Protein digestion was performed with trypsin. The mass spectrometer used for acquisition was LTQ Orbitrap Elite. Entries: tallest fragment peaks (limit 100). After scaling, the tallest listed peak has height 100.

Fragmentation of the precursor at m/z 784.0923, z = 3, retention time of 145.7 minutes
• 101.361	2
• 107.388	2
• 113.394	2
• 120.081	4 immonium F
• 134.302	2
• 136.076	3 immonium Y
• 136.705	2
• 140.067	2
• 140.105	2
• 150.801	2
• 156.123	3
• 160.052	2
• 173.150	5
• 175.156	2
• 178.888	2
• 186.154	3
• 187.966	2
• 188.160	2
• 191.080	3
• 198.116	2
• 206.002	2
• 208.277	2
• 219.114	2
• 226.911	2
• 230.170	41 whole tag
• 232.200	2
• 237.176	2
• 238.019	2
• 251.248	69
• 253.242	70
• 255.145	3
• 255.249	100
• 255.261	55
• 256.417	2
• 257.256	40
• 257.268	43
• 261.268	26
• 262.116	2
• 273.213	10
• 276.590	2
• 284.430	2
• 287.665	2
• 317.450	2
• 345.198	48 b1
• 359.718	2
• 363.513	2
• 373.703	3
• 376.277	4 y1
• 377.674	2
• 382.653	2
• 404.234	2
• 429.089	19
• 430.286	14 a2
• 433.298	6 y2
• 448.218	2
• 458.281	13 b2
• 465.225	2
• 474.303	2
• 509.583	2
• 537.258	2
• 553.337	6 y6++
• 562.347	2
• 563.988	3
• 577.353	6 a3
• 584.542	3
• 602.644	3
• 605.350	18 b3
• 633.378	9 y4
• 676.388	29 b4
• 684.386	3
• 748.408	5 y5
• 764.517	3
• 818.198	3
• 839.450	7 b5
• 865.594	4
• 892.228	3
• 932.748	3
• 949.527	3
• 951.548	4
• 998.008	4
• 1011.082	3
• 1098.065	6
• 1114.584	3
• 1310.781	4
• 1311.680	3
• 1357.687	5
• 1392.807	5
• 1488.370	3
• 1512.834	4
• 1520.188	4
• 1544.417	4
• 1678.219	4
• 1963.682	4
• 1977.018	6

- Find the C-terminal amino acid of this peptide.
  That is lysine (K).

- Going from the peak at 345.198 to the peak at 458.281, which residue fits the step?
  The match is leucine or isoleucine (L/I): gap 113.083, residue mass 113.084.

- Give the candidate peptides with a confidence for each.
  {"(tmt)-DIFAYFSGDK(tmt)DAEGK(tmt)": "near certain"}

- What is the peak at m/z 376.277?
  The annotation at m/z 376.277 is y1, which stands for the last residue (K), charge 1+.

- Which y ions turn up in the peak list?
  y1, y2, y4, y5 and y6.

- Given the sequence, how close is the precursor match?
  Theory gives m/z 784.0893; the error is then +3.8 ppm.

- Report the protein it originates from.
  Thioredoxin domain-containing protein 17 (A0A3Q2EDQ0), residues 26 to 40.